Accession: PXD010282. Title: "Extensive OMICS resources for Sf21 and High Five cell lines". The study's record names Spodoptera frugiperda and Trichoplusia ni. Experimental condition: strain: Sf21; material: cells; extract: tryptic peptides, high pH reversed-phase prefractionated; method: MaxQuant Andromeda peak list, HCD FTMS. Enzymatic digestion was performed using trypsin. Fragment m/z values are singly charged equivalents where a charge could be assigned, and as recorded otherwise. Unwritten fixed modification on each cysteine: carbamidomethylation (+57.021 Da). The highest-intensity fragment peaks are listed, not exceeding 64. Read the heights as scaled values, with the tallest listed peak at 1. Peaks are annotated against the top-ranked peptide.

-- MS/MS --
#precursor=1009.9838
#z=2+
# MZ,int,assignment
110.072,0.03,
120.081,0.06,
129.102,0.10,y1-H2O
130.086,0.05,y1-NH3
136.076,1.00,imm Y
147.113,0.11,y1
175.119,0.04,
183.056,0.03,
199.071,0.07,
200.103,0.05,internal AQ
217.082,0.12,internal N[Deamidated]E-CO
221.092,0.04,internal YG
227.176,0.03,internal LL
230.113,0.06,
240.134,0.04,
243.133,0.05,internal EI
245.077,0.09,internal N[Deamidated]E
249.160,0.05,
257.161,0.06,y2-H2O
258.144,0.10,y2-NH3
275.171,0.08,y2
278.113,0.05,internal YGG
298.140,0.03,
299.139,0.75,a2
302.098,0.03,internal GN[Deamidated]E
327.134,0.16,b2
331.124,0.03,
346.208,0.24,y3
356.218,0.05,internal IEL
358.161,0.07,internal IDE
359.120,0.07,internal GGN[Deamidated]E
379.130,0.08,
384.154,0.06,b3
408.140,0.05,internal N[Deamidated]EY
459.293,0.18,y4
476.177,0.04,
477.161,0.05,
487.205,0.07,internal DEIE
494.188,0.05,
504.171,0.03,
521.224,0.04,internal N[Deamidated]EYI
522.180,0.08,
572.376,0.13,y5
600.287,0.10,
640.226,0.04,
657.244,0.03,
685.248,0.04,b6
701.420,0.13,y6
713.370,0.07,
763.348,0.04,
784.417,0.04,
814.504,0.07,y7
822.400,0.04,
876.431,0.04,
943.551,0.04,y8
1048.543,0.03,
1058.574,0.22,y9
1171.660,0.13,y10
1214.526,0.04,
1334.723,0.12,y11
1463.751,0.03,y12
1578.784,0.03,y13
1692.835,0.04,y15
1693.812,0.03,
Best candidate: YYGGN[Deamidated]EYIDEIELLAQK
P(correct): 0.98
Mods: deamidation on N5
Error: +0.5 ppm
Bond coverage: 15 of 16
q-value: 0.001
Precursor neutral mass: 2017.953 Da
Residues the ladder does not order: none